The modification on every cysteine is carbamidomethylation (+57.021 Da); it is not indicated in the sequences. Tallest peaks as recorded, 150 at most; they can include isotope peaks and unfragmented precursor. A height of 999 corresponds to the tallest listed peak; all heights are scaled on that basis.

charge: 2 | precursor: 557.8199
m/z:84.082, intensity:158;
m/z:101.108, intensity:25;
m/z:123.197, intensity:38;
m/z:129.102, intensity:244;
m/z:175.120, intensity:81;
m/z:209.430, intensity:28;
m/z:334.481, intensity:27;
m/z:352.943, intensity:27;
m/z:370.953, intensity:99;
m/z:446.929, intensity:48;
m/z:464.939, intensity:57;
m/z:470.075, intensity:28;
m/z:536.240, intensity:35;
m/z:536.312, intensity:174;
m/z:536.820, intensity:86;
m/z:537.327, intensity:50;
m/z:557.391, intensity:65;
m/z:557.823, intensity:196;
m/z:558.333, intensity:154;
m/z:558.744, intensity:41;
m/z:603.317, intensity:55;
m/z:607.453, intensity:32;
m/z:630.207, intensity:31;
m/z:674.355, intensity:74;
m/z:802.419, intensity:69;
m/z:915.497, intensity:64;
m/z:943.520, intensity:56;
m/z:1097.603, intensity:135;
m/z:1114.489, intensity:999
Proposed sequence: KAIQAEQK(carb)R (tentative, 40%)
Peak assignments: 84.082 -> Imm-K-NH3, 101.108 -> a1, 175.120 -> y1, 603.317 -> y4, 674.355 -> y5, 802.419 -> y6, 915.497 -> y7

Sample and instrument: The origin of the sample is Pseudomonas aeruginosa BWHPSA046. The sample was digested using trypsin. The experiment used Q Exactive Plus as its mass spectrometer. The software merged each recognised isotope cluster into one peak at charge 1.